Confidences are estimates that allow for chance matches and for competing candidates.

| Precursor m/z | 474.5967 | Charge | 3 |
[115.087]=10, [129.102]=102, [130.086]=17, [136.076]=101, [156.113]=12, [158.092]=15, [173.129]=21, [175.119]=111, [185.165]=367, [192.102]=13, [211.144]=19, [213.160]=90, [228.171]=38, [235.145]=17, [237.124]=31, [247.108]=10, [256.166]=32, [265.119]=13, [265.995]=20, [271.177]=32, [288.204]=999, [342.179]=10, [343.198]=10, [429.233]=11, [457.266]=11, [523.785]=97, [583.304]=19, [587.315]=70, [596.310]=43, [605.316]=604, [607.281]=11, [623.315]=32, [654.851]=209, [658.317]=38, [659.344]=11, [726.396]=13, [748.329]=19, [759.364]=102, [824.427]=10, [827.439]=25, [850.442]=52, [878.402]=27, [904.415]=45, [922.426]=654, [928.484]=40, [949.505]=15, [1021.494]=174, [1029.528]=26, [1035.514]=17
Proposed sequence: IVYTTTRPSDIR, confident, 99%
Chemical formula: C62H104N18O20 | Mass error: +0.6 ppm | Intensity explained: 65% | Backbone bonds with an ion: 6 of 11 | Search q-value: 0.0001 | Source protein: ATP-dependent zinc metalloprotease FTSH 7 (KIW84_011674, A0A9D5BFK3) | Protein positions: 245-256 | Observed mass: 1420.768 Da | Order not shown by the fragments: T4-R7, P8-D10
Peak identities: 288.204 is y(2), 605.316 is y(10)++, 185.165 is a(2), 654.851 is y(11)++, 175.119 is y(1), 136.076 is imm Y, 523.785 is y(9)++, 213.160 is b(2), 587.315 is y(5), 596.310 is y(10)-H2O++, 928.484 is y(8)-NH3, 271.177 is y(2)-NH3, 237.124 is y(4)-NH3++, 1029.528 is y(9)-NH3, 827.439 is y(7)-NH3, 158.092 is y(1)-NH3, 265.119 is YT internal, 726.396 is y(6)-NH3, 247.108 is YT-H2O internal

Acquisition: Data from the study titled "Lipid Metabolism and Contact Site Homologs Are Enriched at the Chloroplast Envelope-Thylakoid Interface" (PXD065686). Biological source: Lathyrus oleraceus. The sample: material: chloroplast membrane fraction; extract: sucrose gradient membrane fraction, in-gel tryptic digest. Digestion protease: trypsin. Measured on Orbitrap Eclipse.